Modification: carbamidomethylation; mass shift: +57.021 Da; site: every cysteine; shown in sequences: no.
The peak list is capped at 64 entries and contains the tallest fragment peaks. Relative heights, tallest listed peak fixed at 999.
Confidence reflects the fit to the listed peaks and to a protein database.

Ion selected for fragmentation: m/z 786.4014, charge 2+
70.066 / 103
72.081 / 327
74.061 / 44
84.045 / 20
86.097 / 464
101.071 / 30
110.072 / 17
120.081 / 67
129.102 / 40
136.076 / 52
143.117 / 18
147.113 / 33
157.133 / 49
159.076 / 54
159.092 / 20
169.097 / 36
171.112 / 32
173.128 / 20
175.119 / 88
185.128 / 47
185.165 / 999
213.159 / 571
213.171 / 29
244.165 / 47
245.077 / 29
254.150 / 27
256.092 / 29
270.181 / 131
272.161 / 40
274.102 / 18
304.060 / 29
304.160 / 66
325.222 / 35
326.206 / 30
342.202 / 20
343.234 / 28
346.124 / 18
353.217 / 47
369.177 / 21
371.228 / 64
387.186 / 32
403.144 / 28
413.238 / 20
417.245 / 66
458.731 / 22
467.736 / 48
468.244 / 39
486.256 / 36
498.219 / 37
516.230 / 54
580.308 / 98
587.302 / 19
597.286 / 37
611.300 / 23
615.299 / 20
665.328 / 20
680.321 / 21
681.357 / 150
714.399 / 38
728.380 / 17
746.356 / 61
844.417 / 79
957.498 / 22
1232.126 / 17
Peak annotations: 175.119 -> y(1) +R; 304.160 -> y(2) +E; 417.245 -> y(3) +L; 580.308 -> y(4) +Y; 681.357 -> y(5) +T; 844.417 -> y(6) +Y; 957.498 -> y(7) +L; 680.321 -> y(11)²⁺; 213.159 -> b(2) +VL; 270.181 -> b(3) +G; 371.228 -> b(4) +T; 486.256 -> b(5) +D; 615.299 -> b(6) +E; 728.380 -> b(7) +L; 353.217 -> b(4)-H2O; 468.244 -> b(5)-H2O; 597.286 -> b(6)-H2O; 185.165 -> a(2); 343.234 -> a(4); 587.302 -> a(6); 143.117 -> int. LG-CO; 159.076 -> int. GT; 171.112 -> int. LG; 245.077 -> int. DE; 254.150 -> int. LGT-H2O; 256.092 -> int. GTD-H2O; 272.161 -> int. LGT; 274.102 -> int. GTD; 346.124 -> int. TDE; 387.186 -> int. LGTD; 403.144 -> int. GTDE; 72.081 -> Imm-V; 74.061 -> Imm-T; 84.045 -> Imm-E-H2O; 86.097 -> Imm-L/I; 136.076 -> Imm-Y
Shortlist:
1. VLGTDELYTYLER: confident
Modified residues: none
Molecular formula: C71H110N16O24
Mass error: +0.2 ppm
Share of listed intensity explained: 79%
Bond coverage: 11 of 12
Protein's organism: Cryptococcus neoformans
Stretches of unproven order: V1-L2

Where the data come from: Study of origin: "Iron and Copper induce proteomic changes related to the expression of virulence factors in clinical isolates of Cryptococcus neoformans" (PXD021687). Organism(s): Cryptococcus neoformans VNI. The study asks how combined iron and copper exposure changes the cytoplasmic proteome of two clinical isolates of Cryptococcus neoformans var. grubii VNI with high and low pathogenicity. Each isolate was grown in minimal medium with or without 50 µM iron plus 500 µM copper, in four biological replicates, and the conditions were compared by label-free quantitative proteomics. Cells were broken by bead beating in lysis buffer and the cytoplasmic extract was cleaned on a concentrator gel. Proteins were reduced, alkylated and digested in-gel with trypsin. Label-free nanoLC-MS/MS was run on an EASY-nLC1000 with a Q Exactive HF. Experimental condition: strain: clinical isolate 2807 (VNI); material: cytoplasmic protein extract of yeast cells; medium: minimal medium. enzyme=trypsin. Data acquired on Q Exactive HF.